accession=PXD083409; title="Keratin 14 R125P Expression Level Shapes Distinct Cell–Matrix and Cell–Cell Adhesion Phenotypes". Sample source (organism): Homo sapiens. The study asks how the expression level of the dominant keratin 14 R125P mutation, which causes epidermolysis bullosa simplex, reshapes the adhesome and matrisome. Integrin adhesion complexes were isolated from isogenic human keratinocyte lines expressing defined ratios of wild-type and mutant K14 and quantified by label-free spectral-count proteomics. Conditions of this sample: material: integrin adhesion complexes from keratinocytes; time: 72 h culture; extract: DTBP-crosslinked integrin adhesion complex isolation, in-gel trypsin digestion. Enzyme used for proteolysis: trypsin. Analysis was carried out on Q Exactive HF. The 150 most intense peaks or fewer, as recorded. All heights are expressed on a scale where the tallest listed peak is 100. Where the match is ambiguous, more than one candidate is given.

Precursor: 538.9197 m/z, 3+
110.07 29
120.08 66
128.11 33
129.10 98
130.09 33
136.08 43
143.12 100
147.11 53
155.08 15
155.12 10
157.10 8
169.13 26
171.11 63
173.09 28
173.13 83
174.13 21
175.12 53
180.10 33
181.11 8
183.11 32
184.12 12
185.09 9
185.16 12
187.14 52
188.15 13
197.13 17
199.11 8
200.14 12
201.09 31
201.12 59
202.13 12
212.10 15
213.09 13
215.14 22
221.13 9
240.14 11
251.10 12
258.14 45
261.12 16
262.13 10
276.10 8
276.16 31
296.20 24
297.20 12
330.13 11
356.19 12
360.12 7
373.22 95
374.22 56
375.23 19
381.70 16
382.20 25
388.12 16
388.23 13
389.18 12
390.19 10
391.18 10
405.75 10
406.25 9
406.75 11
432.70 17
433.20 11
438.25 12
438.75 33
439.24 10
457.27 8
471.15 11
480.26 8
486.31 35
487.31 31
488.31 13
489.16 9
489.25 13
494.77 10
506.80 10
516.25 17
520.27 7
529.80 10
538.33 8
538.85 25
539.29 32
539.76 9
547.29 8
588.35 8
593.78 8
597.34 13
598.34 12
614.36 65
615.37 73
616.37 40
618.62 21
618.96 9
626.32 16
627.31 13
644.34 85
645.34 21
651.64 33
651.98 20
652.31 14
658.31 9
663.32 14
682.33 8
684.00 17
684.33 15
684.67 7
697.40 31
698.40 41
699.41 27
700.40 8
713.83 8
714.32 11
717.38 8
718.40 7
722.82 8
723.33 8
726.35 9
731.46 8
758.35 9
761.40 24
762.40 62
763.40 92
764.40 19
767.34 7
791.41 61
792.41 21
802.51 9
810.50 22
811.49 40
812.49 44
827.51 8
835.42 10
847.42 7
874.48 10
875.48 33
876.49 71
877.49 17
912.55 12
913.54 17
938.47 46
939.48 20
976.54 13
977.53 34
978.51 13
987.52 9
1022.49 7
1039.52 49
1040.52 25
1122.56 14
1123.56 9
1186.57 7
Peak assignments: 147.11 [y1]; 276.16 [y2]; 391.18 [y3]; 547.29 [y4]; 644.34 [y5]; 791.41 [y6]; 938.47 [y7]; 1039.52 [y8]; 1186.57 [y9]; 593.78 [y9 2+]; 658.31 [y10 2+]; 722.82 [y11 2+]; 758.35 [y12 2+]; 171.11 [b2]; 129.10 [y1-H2O]; 130.09 [y1-NH3]; 258.14 [y2-H2O]; 627.31 [y5-NH3]; 1022.49 [y8-NH3]; 1122.56 [y9-CH4SO]; 713.83 [y11-H2O 2+]; 726.35 [y12-CH4SO 2+]; 143.12 [a2]; 330.13 [int(AEE)]; 120.08 [immonium F]; 645.34 [y5 M+1]; 714.32 [y11-H2O 2+ M+1]; 723.33 [y11 2+ M+1]; 792.41 [y6 M+1]; 939.48 [y7 M+1]; 1040.52 [y8 M+1]; 1123.56 [y9-CH4SO M+1]
Rank 1: VAEEM[+15.9949]TFFPRDEK
ID confidence: 99%
Close rivals: none found
Modifications: oxidation on M5; Calculated monoisotopic mass: 1613.7396 Da; Precursor error: -1.4 ppm; Intensity explained: 27%; Bond coverage: 12 of 12; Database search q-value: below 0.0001; Source protein: Torsin-1B (TOR1B, O14657); Protein positions: 307-319; Organism: Homo sapiens; Order not fixed by the main ion series: none